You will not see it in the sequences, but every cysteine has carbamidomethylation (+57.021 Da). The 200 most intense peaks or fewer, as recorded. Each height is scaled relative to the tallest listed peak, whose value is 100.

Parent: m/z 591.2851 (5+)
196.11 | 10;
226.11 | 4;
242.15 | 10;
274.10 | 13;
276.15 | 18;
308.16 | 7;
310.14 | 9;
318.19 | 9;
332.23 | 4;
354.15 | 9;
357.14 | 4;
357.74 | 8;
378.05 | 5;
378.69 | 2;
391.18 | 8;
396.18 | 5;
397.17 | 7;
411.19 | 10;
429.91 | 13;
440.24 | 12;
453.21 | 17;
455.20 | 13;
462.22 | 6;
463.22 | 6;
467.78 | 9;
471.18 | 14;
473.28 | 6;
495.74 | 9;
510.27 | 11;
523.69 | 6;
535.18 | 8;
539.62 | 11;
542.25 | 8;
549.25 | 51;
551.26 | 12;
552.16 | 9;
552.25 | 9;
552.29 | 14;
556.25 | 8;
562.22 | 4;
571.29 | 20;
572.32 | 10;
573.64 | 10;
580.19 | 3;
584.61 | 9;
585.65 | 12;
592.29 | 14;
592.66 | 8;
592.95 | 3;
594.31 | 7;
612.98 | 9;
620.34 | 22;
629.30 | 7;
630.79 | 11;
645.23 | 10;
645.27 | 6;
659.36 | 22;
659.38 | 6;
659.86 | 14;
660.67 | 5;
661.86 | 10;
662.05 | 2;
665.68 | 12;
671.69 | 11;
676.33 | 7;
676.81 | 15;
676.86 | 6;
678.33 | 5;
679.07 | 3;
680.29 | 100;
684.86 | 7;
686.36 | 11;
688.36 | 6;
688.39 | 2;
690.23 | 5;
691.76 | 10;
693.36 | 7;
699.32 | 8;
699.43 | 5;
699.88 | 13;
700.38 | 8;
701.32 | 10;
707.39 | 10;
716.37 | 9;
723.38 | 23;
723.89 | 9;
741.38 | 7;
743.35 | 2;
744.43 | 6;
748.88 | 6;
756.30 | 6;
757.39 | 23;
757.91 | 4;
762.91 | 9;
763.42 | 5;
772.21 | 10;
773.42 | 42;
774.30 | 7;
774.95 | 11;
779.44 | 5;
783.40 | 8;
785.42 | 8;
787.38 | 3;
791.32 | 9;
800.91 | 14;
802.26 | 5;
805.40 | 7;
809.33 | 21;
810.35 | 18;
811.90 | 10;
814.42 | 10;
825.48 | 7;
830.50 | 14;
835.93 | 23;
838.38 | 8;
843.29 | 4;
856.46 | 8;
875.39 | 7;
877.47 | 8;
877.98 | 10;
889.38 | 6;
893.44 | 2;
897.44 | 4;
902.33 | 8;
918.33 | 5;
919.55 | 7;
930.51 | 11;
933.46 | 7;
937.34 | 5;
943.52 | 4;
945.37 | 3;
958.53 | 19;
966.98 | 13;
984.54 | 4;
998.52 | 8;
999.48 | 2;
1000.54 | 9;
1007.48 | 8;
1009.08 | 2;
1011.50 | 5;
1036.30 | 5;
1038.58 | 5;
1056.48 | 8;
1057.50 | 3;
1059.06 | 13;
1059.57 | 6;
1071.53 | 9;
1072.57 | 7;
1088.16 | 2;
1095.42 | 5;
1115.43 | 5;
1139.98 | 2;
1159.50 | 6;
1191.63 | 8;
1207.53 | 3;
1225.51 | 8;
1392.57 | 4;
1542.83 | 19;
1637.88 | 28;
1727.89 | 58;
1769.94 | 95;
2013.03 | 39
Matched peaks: 276.15 is y2 +EK | 391.18 is y3 +D | 462.22 is y4 +A | 549.25 is y5 +S | 680.29 is y6 +M | 809.33 is y7 +E | 1225.51 is y11 | 838.38 is b7 | 659.36 is b11++ | 1542.83 is b13 +PQ | 1727.89 is b15 +GQ | 2013.03 is b18 +LDG | 671.69 is b18+++ | 791.32 is y7-H2O | 1392.57 is y13-H2O | 933.46 is b8-H2O | 594.31 is b10-NH3++ | 762.91 is b13-H2O++ | 998.52 is b18-NH3++ | 274.10 is int. SAD | 411.19 is int. PQGQ | 659.86 is b11++ isotope | 763.42 is b13-H2O++ isotope
Suggested sequence: TIDAHHYLRPIPQGQLDGMEMSADEK, 90%
Mods: none; Error: -0.5 ppm; Cleavages seen: 11 of 25; Protein: Starch-binding associating with outer membrane (SAMN05444388_11738, A0A1M5VFK1); Position in protein: 613-638; Protein's organism: Flavobacterium johnsoniae; Precursor neutral mass: 2951.389 Da; Order not shown by the fragments: T1-Y7, L8-I11, P12-Q13, G14-Q15, L16-G18, E25-K26

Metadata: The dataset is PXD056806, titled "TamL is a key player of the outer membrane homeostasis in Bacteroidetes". Source species: Flavobacterium johnsoniae. The study asks what the TamA-like lipoprotein TamL does in the Bacteroidota Flavobacterium johnsoniae, using an IPTG-controlled TamL depletion strain. Cells were grown with IPTG (TamL expressed) or without it (TamL depleted), and outer membrane fractions and outer membrane vesicles were compared by label-free proteomics, with lipidomics and pull-downs as further analyses. Sample conditions: medium: CYE medium. The protease here was trypsin. Acquisition was done on timsTOF Pro.